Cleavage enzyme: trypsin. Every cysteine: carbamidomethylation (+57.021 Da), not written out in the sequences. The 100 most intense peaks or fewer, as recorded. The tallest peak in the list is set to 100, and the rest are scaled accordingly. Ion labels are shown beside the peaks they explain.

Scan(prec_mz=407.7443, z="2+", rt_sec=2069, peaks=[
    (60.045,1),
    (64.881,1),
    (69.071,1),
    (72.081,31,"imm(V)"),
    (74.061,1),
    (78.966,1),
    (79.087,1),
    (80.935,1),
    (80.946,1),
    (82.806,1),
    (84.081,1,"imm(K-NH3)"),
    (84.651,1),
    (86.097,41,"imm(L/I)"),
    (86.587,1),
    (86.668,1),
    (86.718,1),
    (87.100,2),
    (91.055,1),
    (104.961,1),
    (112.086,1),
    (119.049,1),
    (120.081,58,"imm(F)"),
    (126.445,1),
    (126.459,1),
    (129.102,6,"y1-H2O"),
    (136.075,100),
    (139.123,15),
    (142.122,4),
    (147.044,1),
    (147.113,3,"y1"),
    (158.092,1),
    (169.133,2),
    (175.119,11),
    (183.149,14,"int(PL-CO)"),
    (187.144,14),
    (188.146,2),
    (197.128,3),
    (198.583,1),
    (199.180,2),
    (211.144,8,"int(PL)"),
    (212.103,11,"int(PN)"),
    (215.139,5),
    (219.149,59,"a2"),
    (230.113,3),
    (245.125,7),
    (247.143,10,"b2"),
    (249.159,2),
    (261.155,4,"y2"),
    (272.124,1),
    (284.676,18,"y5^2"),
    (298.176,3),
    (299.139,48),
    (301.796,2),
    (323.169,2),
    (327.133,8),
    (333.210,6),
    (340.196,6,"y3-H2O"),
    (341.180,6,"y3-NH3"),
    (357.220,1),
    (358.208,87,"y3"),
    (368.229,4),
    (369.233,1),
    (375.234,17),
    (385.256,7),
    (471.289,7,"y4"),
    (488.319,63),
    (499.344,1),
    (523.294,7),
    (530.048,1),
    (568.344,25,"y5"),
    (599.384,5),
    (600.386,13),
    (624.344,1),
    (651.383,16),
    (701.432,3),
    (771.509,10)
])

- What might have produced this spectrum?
  VFPLPNK, probability 0.99